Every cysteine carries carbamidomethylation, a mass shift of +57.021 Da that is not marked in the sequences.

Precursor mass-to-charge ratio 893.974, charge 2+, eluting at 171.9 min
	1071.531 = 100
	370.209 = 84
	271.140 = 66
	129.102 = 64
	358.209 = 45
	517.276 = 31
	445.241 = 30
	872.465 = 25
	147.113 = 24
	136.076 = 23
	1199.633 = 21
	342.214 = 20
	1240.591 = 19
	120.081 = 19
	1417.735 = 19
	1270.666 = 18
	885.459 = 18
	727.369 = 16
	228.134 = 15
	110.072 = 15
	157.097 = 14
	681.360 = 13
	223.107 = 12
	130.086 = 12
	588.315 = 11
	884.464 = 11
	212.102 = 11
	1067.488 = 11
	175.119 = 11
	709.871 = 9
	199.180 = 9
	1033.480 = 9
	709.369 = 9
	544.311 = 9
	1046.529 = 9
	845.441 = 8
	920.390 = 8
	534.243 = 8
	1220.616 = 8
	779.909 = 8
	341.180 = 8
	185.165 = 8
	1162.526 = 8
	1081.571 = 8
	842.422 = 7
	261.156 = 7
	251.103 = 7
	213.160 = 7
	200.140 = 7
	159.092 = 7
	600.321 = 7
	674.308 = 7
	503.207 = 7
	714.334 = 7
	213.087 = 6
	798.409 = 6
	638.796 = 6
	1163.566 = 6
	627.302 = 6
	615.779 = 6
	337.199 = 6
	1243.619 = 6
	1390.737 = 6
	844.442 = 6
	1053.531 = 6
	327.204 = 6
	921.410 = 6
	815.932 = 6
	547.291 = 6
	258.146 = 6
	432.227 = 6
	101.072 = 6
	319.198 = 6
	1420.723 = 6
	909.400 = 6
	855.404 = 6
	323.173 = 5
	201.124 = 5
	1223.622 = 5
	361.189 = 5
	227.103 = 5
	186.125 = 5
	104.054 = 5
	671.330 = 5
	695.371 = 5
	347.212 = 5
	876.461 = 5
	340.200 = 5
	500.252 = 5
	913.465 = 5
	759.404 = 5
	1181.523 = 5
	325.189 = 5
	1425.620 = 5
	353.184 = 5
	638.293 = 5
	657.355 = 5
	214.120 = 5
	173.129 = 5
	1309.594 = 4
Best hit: (carb)-LNVFAKPEATEVSPNK 99%
PTMs: carbamylation on the N-terminus
Molecular formula: C79H127N21O26
Calculated monoisotopic mass: 1785.9261 Da
From protein: Basal cell adhesion molecule (BCAM, P50895)
Protein positions: 141-156
Species: Homo sapiens
Order not shown by the fragments: P7-E8, A9-E11
Fragment annotation: 147.113 is y1; 261.156 is y2; 358.209 is y3; 445.241 is y4; 544.311 is y5; 845.441 is y8; 1071.531 is y10; 1199.633 is y11; 600.321 is y11^2; 1270.666 is y12; 1417.735 is y13; 709.369 is y13^2; 815.932 is y15^2; 157.097 is b1; 271.140 is b2; 370.209 is b3; 517.276 is b4; 588.315 is b5; 130.086 is y1-NH3; 340.200 is y3-H2O; 341.180 is y3-NH3; 1053.531 is y10-H2O; 353.184 is b3-NH3; 500.252 is b4-NH3; 129.102 is a1; 342.214 is a3; 885.459 is precursor-NH3^2; 186.125 is internal NV-CO; 200.140 is internal AK; 212.102 is internal PN; 214.120 is internal NV; 227.103 is internal PE; 361.189 is internal NVF; 432.227 is internal NVFA; 627.302 is internal PEATEV; 120.081 is imm(F); 709.871 is y13^2 13C

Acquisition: Organism of origin: Homo sapiens. Sample conditions: material: cell line; strain: SNU119. Digestion enzyme: trypsin. Ion dissociation was performed by HCD.